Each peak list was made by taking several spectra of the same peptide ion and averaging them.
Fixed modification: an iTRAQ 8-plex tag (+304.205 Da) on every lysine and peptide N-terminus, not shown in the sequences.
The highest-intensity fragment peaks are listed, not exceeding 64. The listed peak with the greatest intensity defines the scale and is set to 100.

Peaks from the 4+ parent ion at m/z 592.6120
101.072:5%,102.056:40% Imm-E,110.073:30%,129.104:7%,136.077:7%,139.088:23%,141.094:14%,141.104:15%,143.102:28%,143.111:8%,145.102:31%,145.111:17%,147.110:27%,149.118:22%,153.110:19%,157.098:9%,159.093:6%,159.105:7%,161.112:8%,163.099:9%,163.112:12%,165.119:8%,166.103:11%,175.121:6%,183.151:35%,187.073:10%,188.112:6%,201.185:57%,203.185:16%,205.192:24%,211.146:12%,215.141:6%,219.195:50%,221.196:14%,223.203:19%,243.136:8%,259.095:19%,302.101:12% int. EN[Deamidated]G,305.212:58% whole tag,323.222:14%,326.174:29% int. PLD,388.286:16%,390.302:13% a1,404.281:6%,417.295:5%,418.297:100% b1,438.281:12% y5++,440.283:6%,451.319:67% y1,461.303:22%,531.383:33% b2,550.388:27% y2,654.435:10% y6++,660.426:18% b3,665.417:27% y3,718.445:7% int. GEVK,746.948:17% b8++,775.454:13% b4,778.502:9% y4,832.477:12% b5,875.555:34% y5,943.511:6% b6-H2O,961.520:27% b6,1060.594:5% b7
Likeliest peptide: ILEN[Deamidated]GEVKPLDVK
ID confidence: 99%
Modifications: deamidation on N4
Monoisotopic mass: 2366.4189 Da
Share of listed intensity explained: 46%
Protein: Co-chaperonin GroES (groES, P0A6F9)
Organism: Escherichia coli
Order taken from the database: none

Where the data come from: The sample under study is from Escherichia coli. MS2 fragmentation method: HCD.